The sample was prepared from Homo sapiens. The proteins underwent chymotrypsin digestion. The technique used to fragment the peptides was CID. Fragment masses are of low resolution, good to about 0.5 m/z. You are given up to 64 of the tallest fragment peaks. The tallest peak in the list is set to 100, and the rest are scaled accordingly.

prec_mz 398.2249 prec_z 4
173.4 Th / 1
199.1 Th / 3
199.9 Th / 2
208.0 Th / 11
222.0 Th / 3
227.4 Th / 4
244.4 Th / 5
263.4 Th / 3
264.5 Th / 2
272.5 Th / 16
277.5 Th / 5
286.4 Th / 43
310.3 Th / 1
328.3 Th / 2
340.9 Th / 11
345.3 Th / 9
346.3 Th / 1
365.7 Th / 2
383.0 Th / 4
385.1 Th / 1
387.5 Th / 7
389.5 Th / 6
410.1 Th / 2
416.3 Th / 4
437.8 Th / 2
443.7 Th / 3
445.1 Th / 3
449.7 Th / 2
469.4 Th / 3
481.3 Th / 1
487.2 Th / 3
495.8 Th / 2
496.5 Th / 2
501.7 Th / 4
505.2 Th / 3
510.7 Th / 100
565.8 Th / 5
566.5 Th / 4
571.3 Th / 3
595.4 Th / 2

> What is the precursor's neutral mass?
Applying (m/z − 1.00728) × 4 yields 1588.870 Da.

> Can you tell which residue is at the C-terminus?
Leucine or isoleucine (L/I).

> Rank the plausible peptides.
SRTPEPRPSLSHLL (confidence 99%)

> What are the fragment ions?
286.4 [b_5 2+] | 328.3 [b_3-NH3] | 340.9 [y_9 3+] | 345.3 [b_3] | 469.4 [y_4] | 510.7 [y_9 2+] | 571.3 [b_5]

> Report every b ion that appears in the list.
b3 and b5.

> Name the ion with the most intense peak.
The annotation at m/z 510.7 is y_9 2+, which stands for the last 9 residues (PRPSLSHLL), charge 2+.

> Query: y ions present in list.
y4 and y9.